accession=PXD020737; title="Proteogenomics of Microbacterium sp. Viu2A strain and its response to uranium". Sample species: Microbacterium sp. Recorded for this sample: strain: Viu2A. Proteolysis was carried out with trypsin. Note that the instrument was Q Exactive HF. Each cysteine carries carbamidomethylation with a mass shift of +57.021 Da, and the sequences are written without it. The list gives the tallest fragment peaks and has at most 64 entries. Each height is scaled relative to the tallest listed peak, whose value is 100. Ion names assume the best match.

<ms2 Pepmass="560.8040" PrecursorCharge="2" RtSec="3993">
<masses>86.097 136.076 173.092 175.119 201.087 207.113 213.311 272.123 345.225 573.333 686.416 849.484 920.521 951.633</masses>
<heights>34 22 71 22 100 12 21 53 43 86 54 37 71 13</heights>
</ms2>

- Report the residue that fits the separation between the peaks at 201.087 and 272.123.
  The separation is 71.036, consistent with alanine (A) at residue mass 71.037.

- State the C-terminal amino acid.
  Arginine, symbol R.

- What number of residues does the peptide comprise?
  Residue count: 10.

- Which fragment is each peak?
  86.10 [L/I immonium]; 136.08 [Y immonium]; 173.09 [a2+]; 175.12 [y1+]; 201.09 [b2+]; 272.12 [b3+]; 345.23 [y3+]; 573.33 [y5+]; 686.42 [y6+]; 849.48 [y7+]; 920.52 [y8+]

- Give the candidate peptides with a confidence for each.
  AEAYIIDAVR [firm]

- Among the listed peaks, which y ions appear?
  y1, y3, y5, y6, y7 and y8.

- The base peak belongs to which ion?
  At m/z 201.087 the ion is b2+, which denotes the first 2 residues (AE), charge 1+.

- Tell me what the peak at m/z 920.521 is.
  That's y8+ at m/z 920.521, in other words the last 8 residues (AYIIDAVR), charge 1+.

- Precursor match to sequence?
  m/z calculated: 560.8035. Resulting error: +0.9 ppm.